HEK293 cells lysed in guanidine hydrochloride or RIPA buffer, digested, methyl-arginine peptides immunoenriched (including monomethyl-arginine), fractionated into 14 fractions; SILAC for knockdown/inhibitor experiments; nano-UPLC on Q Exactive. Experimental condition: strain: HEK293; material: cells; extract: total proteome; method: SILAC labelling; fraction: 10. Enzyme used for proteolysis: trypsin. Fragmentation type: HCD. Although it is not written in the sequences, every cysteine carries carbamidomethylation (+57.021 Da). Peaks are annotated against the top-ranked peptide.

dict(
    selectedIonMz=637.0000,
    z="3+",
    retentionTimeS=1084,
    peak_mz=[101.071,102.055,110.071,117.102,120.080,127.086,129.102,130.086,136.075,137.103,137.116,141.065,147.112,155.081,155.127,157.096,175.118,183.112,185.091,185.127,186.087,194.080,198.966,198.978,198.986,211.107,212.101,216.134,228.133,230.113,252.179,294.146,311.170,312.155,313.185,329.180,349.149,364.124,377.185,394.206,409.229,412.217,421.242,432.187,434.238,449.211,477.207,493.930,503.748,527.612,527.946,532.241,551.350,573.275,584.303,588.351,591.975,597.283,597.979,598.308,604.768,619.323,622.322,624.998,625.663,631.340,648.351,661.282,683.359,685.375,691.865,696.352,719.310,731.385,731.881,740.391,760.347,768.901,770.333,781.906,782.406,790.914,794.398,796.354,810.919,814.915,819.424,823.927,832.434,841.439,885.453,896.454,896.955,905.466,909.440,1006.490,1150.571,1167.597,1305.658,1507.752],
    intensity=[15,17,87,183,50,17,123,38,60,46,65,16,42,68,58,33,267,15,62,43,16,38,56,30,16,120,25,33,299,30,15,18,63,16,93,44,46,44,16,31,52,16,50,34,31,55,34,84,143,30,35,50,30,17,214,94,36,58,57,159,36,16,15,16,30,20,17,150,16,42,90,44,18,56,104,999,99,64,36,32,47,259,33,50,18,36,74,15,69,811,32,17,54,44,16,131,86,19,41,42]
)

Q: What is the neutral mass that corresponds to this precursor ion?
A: Mass (neutral) 1907.978 Da, computed as (m/z − 1.00728) × 3.

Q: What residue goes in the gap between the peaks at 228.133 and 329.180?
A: The distance between the peaks is 101.047, which fits the residue mass of threonine (T), 101.048.

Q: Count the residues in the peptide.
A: A total of 17 residues.

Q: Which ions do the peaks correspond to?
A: imm Q = 101.071 | imm H = 110.071 | int. PG-CO = 127.086 | imm Y = 136.075 | int. PG = 155.081 | int. PS-CO = 157.096 | y1 = 175.118 | int. PS = 185.091 | b2-NH3 = 211.107 | int. PGG = 212.101 | int. SK = 216.134 | b2 = 228.133 | int. QT = 230.113 | b3-H2O = 311.170 | b3-NH3 = 312.155 | int. PSK = 313.185 | b3 = 329.180 | y3 = 409.229 | b4-H2O = 412.217 | y6²⁺ = 421.242 | y14³⁺ = 527.612 | y14³⁺ M+1 = 527.946 | y10²⁺ = 584.303 | b6-NH3 = 597.283 | y11²⁺ = 648.351 | y5 = 685.375 | y12²⁺ = 691.865 | y13-H2O²⁺ = 731.385 | y13-NH3²⁺ = 731.881 | y13²⁺ = 740.391 | y14-H2O²⁺ = 781.906 | y14-NH3²⁺ = 782.406 | y14²⁺ = 790.914 | y15-H2O²⁺ = 832.434 | y15²⁺ = 841.439 | y16-H2O²⁺ = 896.454 | y16-NH3²⁺ = 896.955 | y16²⁺ = 905.466 | y10-NH3 = 1150.571 | y10 = 1167.597

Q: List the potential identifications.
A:
- VQTTPSKPGGDRYIPHR - 90%